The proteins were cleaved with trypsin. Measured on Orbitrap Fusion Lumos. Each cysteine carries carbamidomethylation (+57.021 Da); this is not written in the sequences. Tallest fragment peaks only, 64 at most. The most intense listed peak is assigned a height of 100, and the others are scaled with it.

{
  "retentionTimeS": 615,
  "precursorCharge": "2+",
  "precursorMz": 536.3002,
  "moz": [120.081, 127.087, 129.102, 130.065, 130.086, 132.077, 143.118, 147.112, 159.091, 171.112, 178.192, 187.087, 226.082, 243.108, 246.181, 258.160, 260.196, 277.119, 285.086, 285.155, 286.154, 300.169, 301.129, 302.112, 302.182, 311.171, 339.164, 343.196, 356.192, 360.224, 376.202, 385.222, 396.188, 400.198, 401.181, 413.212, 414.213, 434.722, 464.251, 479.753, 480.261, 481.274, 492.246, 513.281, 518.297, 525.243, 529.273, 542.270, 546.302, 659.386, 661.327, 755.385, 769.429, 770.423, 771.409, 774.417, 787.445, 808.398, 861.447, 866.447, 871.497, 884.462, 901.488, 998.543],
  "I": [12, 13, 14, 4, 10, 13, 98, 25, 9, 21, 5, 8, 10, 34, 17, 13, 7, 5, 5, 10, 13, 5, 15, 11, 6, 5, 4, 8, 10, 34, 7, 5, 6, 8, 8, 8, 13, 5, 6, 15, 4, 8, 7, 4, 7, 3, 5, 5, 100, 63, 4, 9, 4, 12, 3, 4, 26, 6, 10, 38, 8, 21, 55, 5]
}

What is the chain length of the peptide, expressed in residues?
Residues: 9.

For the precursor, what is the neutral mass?
First m/z − 1.00728, then × 2: 1070.586 Da.

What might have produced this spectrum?
- GLNQIWNVK - 99%

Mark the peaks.
y1+ = 147.112, y2+ = 246.181, y3+ = 360.224, y4+ = 546.302, y5+ = 659.386, y6+ = 787.445, y7+ = 901.488, b2+ = 171.112, b3+ = 285.155, b4+ = 413.212, y1-H2O+ = 129.102, y1-NH3+ = 130.086, y3-NH3+ = 343.196, y4-NH3+ = 529.273, y6-NH3+ = 770.423, y7-NH3+ = 884.462, b4-NH3+ = 396.188, a2+ = 143.118, int NQ = 243.108, int IW = 300.169, int WN = 301.129, int LNQ = 356.192, int WNV = 400.198, int IWN = 414.213, int IWNV = 513.281, int NQIW = 542.270, W immonium = 159.091

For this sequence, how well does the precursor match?
Theoretical m/z 536.3009; mass error -1.3 ppm.

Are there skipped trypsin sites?
No missed cleavages.